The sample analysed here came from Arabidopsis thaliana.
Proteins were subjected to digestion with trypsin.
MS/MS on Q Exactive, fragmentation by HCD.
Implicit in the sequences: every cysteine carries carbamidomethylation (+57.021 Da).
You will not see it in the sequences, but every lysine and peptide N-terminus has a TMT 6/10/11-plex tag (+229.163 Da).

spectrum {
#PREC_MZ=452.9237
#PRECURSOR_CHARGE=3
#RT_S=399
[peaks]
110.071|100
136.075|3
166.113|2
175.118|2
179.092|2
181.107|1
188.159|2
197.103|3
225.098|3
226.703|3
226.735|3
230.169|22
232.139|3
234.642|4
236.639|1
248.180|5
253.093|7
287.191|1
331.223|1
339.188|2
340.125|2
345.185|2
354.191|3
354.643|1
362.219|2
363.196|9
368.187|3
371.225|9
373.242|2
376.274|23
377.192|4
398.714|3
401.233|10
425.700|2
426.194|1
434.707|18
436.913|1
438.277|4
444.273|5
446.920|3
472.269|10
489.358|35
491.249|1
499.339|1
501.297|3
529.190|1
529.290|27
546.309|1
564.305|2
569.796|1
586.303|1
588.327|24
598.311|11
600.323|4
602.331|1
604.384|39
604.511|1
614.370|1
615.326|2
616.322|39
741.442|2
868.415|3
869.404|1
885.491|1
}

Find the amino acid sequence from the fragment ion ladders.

From precursor m/z 452.9237 and charge 3+, the neutral mass comes to 1355.749 Da.

y ladder, starting at 19.018 for water plus a proton, read from the C-terminus:
y1 376.274: +357.256 = K(+229.16)
y2 489.358: +113.084 = L/I
y3 604.384: +115.026 = D
y4 741.442: +137.058 = H
y6 885.491: +144.049 = possibly G + S (order not shown)
From the final y ion to the full peptide (MH+): 471.27 = possibly N + Q, after taking off the terminal +229.16 (order not shown)

b ladder, read from the N-terminal end, beginning with a proton (1.007):
b1 287.191: +286.184 = G with the terminal +229.16
b2 401.233: +114.042 = N
b3 472.269: +71.036 = A
b4 529.290: +57.021 = G
b5 616.322: +87.032 = S

This spectrum was matched to GNAGSHDLK, which has a computed mass of 1355.756 Da. The steps do not tell L from I, so the letters chosen there are not shown by the ladders.

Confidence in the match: 99%
Peak identities:
110.071 Imm-H
604.384 y3+
616.322 b5+
489.358 y2+
529.290 b4+
588.327 a5+
376.274 y1+
230.169 whole tag
434.707 b7++
598.311 b5-H2O+
401.233 b2+
472.269 b3+
371.225 y4++
253.093 int. HD
444.273 a3+
377.192 b6++
225.098 int. SH
368.187 b6-H2O++
197.103 int. SH-CO
446.920 p-H2O+++
501.297 a4+
425.700 b7-H2O++
741.442 y4+
340.125 int. SHD
362.219 y4-H2O++
491.249 b8++
885.491 y6+
287.191 b1+
426.194 b7-NH3++